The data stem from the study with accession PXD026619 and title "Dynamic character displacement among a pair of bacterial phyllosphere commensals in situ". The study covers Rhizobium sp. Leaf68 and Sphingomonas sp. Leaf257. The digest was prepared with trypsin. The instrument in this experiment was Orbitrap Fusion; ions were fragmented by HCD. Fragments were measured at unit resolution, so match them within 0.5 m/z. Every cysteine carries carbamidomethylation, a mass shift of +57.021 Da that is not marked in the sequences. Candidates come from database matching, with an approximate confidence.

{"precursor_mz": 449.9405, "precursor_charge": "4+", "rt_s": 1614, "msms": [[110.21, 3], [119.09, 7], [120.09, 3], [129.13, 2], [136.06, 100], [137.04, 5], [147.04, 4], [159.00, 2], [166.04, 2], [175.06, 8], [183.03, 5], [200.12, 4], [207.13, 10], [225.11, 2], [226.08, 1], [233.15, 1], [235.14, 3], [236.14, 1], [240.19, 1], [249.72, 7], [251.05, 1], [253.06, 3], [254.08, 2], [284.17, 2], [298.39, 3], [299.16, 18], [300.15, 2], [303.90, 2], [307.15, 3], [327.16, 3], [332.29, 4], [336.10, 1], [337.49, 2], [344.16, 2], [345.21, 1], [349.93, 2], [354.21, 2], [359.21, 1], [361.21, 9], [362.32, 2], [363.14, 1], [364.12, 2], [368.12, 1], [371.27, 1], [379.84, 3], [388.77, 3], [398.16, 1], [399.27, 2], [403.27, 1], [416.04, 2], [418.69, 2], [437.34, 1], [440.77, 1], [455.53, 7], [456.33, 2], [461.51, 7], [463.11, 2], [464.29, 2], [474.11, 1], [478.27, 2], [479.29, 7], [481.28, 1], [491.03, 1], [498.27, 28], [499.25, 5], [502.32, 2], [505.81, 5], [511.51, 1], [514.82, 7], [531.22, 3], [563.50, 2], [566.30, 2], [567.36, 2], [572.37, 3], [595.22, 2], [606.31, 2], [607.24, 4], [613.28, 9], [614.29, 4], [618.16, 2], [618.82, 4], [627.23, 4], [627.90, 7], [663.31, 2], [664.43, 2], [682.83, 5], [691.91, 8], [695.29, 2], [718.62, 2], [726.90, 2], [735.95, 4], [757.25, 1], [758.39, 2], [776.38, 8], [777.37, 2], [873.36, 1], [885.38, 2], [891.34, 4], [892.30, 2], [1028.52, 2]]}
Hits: {"YYAQQDHDYN(deam)HWR": "very strong, 99%"}
Modified residues: deamidation on N10
Calculated monoisotopic mass: 1795.7339 Da
Error: -0.6 ppm
Share of listed intensity explained: 51%
Measured neutral mass: 1795.733 Da
Residues whose order the peaks leave open: A3-Q5
Interpreted peaks: 110.21 (imm H) | 136.06 (imm Y) | 175.06 (y1) | 299.16 (a2) | 307.15 (y4++) | 327.16 (b2) | 344.16 (y2-NH3) | 361.21 (y2) | 362.32 (y2 M+1) | 498.27 (y3) | 499.25 (y3 M+1) | 514.82 (y7++) | 572.37 (y8++) | 613.28 (y4) | 614.29 (y4 M+1) | 735.95 (y11++) | 776.38 (y5) | 777.37 (y5 M+1) | 891.34 (y6) | 892.30 (y6 M+1)